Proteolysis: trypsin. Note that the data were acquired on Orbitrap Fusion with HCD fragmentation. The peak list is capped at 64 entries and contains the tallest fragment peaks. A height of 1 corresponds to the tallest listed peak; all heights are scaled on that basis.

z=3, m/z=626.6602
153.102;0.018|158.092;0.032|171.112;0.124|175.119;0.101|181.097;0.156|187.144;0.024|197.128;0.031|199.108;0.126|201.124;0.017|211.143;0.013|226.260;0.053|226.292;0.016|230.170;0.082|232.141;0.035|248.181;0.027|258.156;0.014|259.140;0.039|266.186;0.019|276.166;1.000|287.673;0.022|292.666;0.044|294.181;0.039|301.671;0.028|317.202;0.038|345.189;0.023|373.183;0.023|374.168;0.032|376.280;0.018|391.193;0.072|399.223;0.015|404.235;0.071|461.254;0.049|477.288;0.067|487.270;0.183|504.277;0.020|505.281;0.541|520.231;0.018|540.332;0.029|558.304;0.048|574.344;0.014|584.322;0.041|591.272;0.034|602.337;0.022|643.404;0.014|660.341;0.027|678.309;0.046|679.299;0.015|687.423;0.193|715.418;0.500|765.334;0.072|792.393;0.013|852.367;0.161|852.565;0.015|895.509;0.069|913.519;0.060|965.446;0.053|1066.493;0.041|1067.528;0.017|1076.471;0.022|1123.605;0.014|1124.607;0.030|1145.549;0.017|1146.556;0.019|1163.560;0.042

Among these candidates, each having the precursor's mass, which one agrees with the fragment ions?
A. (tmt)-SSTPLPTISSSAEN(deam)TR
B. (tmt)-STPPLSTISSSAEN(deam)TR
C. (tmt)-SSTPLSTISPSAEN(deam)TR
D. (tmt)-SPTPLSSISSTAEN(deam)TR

A
Matched b and y fragment ions: 17 for A, 12 for B, 12 for C and 7 for D.

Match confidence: 0.99
Fragment assignments: 158.092 y1-NH3, 171.112 internal TP-CO, 175.119 y1, 181.097 internal TP-H2O, 199.108 internal TP, 201.124 internal IS, 211.143 internal PL, 230.170 cleaved tag, 258.156 y2-H2O, 259.140 y2-NH3, 276.166 y2, 317.202 b1, 373.183 y3-H2O, 374.168 y3-NH3, 391.193 y3, 399.223 internal STPL, 404.235 b2, 477.288 a3, 487.270 b3-H2O, 505.281 b3, 520.231 y4, 584.322 b4-H2O, 591.272 y5, 602.337 b4, 678.309 y6, 687.423 a5, 715.418 b5, 765.334 y7, 852.367 y8, 895.509 b7-H2O, 913.519 b7, 965.446 y9, 1066.493 y10, 1145.549 y11-H2O, 1146.556 y11-H2O iso1, 1163.560 y11